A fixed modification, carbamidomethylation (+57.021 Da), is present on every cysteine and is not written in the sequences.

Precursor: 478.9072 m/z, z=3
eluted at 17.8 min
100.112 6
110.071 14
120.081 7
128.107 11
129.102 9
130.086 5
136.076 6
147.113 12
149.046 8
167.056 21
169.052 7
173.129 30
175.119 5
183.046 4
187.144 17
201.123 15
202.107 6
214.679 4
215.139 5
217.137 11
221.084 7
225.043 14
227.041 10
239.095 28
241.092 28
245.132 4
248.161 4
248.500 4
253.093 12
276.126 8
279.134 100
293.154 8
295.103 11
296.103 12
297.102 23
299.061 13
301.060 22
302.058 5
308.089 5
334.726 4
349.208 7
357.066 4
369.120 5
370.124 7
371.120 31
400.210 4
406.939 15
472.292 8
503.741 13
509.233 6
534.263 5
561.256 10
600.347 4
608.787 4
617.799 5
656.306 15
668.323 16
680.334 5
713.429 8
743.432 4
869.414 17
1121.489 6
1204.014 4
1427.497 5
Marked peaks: y1 (147.113); y2 (248.161); y3 (349.208); y4 (509.233); y5 (656.306); y7 (869.414); y8(2+) (503.741); y9(2+) (561.256); y10(2+) (617.799); y11(2+) (668.323); b2 (201.123); b6 (680.334); y1-H2O (129.102); y1-NH3 (130.086); y10-H2O(2+) (608.787); a2 (173.129); imm(H) (110.071); imm(F) (120.081)
Top candidate: VTIDHNVFCTTK
Match probability: 99%
Mods: only the fixed ones; Calculated monoisotopic mass: 1433.6973 Da; Precursor mass error: +1.7 ppm; Neutral mass: 1433.700 Da

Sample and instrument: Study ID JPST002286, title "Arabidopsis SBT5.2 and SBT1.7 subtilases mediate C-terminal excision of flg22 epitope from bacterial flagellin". The sample: organism: Arabidopsis thaliana; strain: Columbia; material: native 2D gel piece of submerged culture medium; genotype: wild type; medium: B5 liquid medium with 1% sucrose; extract: in-gel Lys-C/trypsin digest. enzyme=trypsin. Spectra from Q Exactive, fragmentation method HCD.